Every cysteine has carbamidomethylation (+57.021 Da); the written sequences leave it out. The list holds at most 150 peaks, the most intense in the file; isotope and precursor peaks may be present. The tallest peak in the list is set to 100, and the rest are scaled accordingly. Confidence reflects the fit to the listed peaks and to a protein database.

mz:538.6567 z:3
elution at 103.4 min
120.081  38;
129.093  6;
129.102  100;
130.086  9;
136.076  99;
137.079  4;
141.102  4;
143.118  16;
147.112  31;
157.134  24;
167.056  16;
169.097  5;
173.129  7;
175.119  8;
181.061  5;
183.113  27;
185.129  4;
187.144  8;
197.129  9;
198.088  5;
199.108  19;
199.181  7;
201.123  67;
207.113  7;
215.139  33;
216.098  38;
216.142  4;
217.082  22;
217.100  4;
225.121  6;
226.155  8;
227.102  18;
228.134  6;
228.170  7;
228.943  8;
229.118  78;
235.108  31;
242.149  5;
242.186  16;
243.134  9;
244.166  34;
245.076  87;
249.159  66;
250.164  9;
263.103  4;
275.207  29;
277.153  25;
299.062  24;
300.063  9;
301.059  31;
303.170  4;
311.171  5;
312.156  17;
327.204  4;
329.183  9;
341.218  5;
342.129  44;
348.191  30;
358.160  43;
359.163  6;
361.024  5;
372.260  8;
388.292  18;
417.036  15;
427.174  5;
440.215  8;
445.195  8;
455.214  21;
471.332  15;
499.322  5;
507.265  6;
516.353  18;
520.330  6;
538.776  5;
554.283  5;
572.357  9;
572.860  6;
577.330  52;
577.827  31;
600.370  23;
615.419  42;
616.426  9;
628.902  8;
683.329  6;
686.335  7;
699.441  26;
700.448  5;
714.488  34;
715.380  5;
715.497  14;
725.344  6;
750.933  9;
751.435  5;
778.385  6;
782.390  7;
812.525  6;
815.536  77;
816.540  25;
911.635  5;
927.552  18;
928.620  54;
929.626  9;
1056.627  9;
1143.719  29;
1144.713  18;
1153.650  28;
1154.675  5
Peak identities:
m/z 147.112: y1
m/z 275.207: y2
m/z 388.292: y3
m/z 516.353: y4
m/z 615.419: y5
m/z 714.488: y6
m/z 815.536: y7
m/z 928.620: y8
m/z 1143.719: y10
m/z 572.357: y10 2+
m/z 628.902: y11 2+
m/z 750.933: y13 2+
m/z 229.118: b2
m/z 358.160: b3
m/z 686.335: b6
m/z 129.102: y1-H2O
m/z 130.086: y1-NH3
m/z 499.322: y4-NH3
m/z 520.330: y9-NH3 2+
m/z 782.390: b7-NH3
m/z 201.123: a2
m/z 311.171: internal LSQ-H2O
m/z 327.204: internal VVQ
m/z 329.183: internal LSQ
m/z 341.218: internal VQL
m/z 445.195: internal DELS
m/z 359.163: b3 isotope
m/z 572.860: y10 2+ isotope
m/z 616.426: y5 isotope
m/z 715.497: y6 isotope
m/z 751.435: y13 2+ isotope
m/z 816.540: y7 isotope
m/z 929.626: y8 isotope
m/z 1144.713: y10 isotope
Leading candidate: IDELSQLTVVQLKK (very likely)
Modifications: none | Formula: C72H128N18O23 | Calculated monoisotopic mass: 1612.9400 Da | Precursor error: +5.1 ppm | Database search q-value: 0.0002 | Precursor neutral mass: 1612.948 Da | Order not fixed by the main ion series: S5-Q6
Probably mixed in: IYALPEDIVEVKPK (3+), giving y2 244.166, b2 277.153, b3 348.191, y3 372.260, y4 471.332, y5 600.370, y6 699.441, y7 812.525, y8 927.552, y10 1153.650

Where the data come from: The sample was taken from Caenorhabditis elegans. The sample: material: whole animals, neuronal proteins labelled by TurboID; genotype: pan-neuronal pkc-1(A160E) gain of function; pan-neuronal TurboID; time: young adult; extract: streptavidin-enriched proteins, total peptides. The protease here was trypsin. Recorded with HCD fragmentation (instrument: Q Exactive HF).